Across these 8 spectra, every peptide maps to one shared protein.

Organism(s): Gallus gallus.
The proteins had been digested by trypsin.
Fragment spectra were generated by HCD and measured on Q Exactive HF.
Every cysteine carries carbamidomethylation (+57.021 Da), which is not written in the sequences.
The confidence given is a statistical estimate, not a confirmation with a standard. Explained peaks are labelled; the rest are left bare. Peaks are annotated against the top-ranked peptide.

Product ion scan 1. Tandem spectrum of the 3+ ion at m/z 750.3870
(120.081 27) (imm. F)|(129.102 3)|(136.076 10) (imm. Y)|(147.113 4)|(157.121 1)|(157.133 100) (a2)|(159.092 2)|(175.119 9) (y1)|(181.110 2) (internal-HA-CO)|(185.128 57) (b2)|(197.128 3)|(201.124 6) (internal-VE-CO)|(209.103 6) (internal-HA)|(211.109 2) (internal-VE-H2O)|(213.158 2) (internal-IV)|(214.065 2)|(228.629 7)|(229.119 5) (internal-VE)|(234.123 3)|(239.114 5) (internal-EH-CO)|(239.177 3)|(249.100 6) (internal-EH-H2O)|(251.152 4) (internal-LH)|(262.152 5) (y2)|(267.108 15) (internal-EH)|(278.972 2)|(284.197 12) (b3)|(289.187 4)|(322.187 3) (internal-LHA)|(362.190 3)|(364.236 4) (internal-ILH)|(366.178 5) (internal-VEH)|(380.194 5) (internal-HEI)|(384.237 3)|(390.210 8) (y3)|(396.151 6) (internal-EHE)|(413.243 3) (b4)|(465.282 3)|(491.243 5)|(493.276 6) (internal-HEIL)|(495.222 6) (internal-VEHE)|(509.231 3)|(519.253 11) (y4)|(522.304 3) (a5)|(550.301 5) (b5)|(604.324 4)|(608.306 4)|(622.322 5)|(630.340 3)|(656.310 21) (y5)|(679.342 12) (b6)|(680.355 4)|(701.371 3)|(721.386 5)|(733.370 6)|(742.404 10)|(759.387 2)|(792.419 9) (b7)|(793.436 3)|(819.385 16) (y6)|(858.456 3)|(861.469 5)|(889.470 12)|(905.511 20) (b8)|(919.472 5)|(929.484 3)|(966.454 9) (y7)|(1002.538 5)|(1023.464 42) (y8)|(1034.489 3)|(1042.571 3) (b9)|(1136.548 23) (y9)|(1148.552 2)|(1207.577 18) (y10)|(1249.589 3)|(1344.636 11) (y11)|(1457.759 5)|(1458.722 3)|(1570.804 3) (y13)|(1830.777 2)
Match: AIVEHEILHALGFYHEQSR (0.99)

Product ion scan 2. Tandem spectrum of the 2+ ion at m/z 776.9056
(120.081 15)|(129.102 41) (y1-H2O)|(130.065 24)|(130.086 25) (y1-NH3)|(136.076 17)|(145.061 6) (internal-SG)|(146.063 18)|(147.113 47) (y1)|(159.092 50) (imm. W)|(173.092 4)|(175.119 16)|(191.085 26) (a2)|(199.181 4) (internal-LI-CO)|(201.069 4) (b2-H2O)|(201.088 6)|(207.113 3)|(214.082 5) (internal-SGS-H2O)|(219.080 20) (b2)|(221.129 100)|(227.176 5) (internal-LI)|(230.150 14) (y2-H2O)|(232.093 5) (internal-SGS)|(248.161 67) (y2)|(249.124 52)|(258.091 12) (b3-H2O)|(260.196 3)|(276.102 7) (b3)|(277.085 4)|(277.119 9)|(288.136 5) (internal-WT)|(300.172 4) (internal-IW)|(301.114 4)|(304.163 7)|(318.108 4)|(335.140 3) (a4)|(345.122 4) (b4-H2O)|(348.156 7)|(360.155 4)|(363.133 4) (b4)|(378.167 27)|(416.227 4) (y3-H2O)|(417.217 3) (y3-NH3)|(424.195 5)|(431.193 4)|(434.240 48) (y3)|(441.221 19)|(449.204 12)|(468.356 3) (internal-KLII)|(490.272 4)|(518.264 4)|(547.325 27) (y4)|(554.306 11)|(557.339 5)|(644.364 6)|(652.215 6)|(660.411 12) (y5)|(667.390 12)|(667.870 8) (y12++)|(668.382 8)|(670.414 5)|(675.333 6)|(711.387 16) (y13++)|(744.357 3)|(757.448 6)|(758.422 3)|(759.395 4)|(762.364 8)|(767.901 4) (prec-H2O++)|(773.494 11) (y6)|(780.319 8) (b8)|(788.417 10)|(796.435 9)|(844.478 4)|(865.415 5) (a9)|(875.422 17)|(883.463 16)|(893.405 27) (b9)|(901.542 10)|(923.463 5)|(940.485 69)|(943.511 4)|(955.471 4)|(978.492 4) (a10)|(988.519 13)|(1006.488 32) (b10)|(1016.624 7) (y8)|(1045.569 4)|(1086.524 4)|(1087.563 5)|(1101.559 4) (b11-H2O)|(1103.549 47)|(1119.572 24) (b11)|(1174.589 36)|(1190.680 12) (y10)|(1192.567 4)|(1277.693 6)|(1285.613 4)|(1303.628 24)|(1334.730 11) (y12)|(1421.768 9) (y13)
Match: MSGSSSDKLIIWTK (0.99)
Probably mixed in: TFEAYGSELIHER, charge 2, m/z 776.38; its peaks: 175.119 -> y1, 249.124 -> b2, 304.163 -> y2, 378.167 -> b3, 441.221 -> y3, 449.204 -> b4, 554.306 -> y4, 667.390 -> y5, 796.435 -> y6, 883.463 -> y7, 940.485 -> y8, 1103.549 -> y9, 1174.589 -> y10, 1303.628 -> y11

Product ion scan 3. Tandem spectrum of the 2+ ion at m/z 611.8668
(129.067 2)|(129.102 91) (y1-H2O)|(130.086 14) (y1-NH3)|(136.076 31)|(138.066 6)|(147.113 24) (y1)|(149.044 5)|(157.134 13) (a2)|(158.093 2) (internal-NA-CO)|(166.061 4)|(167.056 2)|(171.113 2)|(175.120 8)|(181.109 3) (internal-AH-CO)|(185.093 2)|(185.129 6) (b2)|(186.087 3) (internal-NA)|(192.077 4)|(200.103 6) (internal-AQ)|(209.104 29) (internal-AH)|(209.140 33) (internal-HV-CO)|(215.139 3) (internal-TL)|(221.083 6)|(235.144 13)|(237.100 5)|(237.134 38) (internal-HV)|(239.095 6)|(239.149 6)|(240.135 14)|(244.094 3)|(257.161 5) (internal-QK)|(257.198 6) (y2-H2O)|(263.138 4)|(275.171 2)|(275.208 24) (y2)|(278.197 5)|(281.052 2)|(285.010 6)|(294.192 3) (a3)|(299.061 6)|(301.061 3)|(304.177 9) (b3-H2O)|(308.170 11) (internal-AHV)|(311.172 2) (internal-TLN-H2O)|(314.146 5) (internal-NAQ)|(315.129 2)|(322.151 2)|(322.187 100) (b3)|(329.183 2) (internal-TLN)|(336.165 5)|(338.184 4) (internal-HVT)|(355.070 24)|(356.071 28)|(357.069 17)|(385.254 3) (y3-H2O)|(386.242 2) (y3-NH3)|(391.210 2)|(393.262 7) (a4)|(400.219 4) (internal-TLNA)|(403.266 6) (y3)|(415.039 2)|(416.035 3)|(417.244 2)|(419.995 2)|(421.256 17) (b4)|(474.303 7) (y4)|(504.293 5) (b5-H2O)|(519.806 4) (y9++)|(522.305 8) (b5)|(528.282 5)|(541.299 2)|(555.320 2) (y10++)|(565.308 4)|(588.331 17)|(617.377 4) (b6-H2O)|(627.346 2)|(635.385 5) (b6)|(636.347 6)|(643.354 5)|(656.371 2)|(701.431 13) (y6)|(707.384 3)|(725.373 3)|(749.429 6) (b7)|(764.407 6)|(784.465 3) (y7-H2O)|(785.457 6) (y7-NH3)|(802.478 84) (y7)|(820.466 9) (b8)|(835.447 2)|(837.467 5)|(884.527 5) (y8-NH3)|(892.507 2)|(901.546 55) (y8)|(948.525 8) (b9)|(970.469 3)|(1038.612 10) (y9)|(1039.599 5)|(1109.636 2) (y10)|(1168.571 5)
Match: IAHVTLNAQKK (0.99)

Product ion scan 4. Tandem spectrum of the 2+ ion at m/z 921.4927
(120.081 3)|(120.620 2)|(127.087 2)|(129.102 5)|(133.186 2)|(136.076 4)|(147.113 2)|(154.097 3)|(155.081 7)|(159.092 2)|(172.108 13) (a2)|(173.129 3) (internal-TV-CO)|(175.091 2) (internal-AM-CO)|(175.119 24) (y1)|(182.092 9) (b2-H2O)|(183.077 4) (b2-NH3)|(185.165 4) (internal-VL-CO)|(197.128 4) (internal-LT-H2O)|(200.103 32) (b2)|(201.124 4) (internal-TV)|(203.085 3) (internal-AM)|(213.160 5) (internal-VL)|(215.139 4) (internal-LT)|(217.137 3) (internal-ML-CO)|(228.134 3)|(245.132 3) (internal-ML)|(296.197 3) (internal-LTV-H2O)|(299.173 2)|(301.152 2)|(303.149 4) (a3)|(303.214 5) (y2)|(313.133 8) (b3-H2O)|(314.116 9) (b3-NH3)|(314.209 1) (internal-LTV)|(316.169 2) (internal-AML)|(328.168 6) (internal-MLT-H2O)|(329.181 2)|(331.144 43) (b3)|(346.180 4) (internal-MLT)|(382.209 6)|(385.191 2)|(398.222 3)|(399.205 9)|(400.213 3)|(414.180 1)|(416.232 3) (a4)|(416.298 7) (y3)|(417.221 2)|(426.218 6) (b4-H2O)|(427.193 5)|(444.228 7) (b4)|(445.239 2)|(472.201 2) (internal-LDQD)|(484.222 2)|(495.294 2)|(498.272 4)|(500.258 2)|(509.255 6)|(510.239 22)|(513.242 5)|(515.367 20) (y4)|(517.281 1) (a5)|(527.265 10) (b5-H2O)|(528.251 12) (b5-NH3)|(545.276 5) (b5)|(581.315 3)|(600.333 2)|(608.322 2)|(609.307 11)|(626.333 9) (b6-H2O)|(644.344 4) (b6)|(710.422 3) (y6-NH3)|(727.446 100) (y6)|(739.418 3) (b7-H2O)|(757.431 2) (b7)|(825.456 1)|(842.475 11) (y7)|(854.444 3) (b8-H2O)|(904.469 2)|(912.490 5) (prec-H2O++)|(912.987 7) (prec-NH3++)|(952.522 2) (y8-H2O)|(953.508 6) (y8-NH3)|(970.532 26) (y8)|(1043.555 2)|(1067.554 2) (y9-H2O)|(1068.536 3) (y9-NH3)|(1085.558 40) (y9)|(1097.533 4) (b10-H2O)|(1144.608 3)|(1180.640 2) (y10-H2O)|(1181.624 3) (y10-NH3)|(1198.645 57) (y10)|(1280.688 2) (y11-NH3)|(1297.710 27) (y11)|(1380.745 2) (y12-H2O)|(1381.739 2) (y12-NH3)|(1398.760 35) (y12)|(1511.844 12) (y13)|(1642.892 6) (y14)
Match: QAMLTVLDQDPDVLKR (0.99)

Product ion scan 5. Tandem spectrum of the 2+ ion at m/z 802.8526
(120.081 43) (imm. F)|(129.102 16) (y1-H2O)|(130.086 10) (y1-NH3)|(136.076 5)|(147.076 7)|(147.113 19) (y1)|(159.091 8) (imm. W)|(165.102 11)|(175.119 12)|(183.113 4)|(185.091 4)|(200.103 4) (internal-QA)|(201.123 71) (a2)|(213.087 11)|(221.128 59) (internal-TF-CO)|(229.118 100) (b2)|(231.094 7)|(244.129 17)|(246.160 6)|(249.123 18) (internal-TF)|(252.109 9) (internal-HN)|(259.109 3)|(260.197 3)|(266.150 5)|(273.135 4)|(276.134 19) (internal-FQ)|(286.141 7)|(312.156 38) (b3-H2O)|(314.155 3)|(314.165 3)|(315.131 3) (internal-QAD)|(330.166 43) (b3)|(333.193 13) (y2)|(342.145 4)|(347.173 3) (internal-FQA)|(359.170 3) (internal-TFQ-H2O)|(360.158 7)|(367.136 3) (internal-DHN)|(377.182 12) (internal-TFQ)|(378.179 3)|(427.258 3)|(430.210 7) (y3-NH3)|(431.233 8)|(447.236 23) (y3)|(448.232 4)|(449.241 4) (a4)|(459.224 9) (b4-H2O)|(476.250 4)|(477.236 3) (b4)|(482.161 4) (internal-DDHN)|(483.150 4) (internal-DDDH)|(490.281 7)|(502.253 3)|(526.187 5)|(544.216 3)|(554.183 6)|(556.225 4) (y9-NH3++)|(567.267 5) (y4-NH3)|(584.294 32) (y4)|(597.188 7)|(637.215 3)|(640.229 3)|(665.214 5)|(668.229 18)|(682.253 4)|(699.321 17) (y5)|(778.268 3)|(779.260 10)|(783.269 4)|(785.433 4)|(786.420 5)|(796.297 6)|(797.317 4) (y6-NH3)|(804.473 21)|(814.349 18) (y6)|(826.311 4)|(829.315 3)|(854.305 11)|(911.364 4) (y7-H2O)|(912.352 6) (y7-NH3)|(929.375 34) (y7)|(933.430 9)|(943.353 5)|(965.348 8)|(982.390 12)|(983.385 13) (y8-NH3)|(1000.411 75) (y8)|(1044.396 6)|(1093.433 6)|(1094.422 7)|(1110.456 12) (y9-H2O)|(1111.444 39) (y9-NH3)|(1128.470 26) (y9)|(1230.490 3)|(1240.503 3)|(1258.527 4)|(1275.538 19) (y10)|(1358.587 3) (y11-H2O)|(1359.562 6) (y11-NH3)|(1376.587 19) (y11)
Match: VETFQADDDHNWK (0.99)

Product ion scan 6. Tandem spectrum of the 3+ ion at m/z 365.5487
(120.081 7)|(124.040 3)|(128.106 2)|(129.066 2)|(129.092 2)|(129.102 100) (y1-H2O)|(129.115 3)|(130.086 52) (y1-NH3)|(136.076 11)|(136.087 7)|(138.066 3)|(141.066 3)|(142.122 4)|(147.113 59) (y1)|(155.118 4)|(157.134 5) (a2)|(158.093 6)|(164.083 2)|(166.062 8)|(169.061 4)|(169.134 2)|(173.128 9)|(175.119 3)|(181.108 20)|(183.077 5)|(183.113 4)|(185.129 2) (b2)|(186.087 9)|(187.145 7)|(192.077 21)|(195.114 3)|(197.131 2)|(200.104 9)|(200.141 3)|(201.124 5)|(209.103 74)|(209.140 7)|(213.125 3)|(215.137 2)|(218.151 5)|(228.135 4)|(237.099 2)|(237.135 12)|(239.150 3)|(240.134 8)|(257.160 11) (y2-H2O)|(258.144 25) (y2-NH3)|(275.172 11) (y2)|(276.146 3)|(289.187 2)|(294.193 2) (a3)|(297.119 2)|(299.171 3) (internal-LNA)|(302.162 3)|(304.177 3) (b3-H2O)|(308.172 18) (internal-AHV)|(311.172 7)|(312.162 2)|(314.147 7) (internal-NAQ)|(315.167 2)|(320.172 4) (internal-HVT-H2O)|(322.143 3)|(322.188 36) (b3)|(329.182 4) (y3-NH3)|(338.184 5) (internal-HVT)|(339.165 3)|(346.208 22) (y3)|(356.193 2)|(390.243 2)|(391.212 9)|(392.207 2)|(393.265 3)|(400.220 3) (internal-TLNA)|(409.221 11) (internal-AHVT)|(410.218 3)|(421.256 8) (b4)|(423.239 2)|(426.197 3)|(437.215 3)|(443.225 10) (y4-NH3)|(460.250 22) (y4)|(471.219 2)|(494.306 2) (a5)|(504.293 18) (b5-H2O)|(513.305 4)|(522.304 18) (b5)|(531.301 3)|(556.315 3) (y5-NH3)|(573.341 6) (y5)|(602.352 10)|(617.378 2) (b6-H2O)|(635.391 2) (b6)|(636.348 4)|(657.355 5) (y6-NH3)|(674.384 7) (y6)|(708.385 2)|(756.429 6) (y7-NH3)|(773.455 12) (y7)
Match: IAHVTLNAQK (0.99)

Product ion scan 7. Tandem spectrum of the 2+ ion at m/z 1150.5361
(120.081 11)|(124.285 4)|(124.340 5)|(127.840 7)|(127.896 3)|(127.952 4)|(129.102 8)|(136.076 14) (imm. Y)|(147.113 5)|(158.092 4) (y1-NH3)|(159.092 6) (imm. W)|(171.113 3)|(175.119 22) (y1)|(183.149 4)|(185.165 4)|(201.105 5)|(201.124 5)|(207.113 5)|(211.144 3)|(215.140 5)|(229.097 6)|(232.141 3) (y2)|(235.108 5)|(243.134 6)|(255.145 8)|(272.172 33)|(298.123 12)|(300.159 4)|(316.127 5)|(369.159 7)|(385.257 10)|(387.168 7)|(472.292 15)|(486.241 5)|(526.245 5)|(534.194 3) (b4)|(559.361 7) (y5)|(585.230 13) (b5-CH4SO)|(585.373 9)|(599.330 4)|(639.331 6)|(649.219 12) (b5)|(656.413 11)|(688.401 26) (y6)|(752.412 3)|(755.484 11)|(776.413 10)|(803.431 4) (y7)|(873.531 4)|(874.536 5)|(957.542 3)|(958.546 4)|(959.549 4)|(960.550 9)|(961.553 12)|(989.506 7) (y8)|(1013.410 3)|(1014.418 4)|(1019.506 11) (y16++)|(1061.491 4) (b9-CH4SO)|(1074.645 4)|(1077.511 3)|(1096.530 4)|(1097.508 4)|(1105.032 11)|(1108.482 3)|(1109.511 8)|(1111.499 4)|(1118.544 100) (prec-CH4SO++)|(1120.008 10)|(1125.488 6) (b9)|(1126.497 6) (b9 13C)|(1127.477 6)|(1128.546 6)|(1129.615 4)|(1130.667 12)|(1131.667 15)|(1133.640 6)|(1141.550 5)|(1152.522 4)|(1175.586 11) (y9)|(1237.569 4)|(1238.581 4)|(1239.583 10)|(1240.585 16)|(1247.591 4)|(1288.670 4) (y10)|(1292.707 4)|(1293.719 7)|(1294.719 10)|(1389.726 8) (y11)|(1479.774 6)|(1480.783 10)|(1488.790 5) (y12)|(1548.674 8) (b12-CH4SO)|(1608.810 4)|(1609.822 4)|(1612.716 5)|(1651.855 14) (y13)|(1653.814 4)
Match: M[Oxidation]DRDDYVTIWWDEILTGR (0.99)

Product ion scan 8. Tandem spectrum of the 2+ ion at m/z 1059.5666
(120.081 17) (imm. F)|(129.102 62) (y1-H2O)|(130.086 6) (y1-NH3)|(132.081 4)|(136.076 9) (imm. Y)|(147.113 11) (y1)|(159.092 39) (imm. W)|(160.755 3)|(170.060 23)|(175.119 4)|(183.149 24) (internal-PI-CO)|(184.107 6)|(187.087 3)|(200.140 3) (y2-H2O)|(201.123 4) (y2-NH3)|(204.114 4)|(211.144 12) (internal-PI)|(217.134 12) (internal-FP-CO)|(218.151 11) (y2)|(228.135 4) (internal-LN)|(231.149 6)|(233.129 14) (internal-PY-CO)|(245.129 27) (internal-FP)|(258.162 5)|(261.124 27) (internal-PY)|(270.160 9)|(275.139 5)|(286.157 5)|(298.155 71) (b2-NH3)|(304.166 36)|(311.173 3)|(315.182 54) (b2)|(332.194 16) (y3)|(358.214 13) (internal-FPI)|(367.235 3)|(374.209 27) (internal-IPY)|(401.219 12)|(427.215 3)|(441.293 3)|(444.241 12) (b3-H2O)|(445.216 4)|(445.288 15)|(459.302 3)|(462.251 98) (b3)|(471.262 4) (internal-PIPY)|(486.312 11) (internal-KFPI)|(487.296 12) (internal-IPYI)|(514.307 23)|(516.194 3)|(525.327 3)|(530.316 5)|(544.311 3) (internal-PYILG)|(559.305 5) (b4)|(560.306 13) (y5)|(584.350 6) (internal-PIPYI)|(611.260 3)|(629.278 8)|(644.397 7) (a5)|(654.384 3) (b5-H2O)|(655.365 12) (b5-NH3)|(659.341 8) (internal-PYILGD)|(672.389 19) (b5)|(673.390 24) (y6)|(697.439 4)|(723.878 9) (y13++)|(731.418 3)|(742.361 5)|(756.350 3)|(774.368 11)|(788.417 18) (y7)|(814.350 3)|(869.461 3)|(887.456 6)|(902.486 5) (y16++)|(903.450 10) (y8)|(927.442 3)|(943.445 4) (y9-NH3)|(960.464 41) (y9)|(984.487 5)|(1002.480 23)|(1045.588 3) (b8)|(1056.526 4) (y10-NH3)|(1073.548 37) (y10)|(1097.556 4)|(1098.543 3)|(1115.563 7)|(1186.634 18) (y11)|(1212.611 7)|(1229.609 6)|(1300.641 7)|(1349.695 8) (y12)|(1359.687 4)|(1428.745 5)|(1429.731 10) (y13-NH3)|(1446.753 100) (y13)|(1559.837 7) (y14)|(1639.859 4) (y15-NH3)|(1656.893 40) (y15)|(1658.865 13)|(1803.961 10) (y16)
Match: WKFPIPYILGDDLDLNAK (0.99)

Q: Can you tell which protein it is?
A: Meprin A subunit (MEP1A, A0A8V0XT72).

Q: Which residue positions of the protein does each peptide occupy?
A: WKFPIPYILGDDLDLNAK (82-99), AIVEHEILHALGFYHEQSR (158-176), MDRDDYVTIWWDEILTGR (177-194), MSGSSSDKLIIWTK (357-370), VETFQADDDHNWK (384-396), IAHVTLNAQK (397-406), IAHVTLNAQKK (397-407), QAMLTVLDQDPDVLKR (510-525).

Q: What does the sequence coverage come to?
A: Coverage 15% (109/716 residues).